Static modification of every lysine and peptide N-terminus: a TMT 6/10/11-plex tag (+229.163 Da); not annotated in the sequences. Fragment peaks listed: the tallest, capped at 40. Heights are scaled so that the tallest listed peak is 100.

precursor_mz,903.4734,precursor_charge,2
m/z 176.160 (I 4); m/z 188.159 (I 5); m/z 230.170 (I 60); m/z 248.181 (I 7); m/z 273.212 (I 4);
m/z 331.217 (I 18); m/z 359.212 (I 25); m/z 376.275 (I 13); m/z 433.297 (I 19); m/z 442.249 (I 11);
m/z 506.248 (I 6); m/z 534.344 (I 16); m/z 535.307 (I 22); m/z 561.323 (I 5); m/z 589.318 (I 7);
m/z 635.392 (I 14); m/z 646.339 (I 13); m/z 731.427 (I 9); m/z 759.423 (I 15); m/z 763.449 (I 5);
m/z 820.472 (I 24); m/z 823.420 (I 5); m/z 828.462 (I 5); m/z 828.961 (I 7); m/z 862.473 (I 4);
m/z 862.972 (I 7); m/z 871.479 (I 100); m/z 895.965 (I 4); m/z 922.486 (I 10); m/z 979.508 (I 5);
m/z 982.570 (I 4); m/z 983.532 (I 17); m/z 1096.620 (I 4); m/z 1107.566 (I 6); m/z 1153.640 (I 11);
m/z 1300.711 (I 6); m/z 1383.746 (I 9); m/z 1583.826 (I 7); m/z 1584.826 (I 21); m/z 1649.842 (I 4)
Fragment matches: 230.170: whole tag | 331.217: a1 | 359.212: b1 | 376.275: y1 | 433.297: y2 | 442.249: b2-CH4SO | 506.248: b2 | 534.344: y3 | 589.318: b3-CH4SO | 635.392: y4 | 646.339: b4-CH4SO | 759.423: b5-CH4SO | 763.449: y5 | 820.472: y6 | 823.420: b5 | 871.479: precursor-CH4SO 2+ | 922.486: b6-CH4SO | 979.508: b7-CH4SO | 983.532: y7 | 1096.620: y8 | 1107.566: b8-CH4SO | 1153.640: y9 | 1300.711: y10 | 1383.746: y11-CH4SO
Likeliest peptide: EM[Oxidation]FGLYGQTTGK (firm)
Modified residues: oxidation on M2
Bonds covered: 11 of 11
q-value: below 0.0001
Residues the ladder does not order: none

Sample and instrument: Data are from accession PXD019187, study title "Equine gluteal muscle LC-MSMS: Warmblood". This sample is of Equus caballus origin. Snap-frozen gluteal muscle in RIPA buffer; FASP trypsin digest; C18 desalting; TMT10 labelling, pooled; OFFGEL fractionation into 12 fractions; EASY-nLC 1200 C18 nano-LC; Q Exactive HF-X, top 20 HCD. enzyme=trypsin.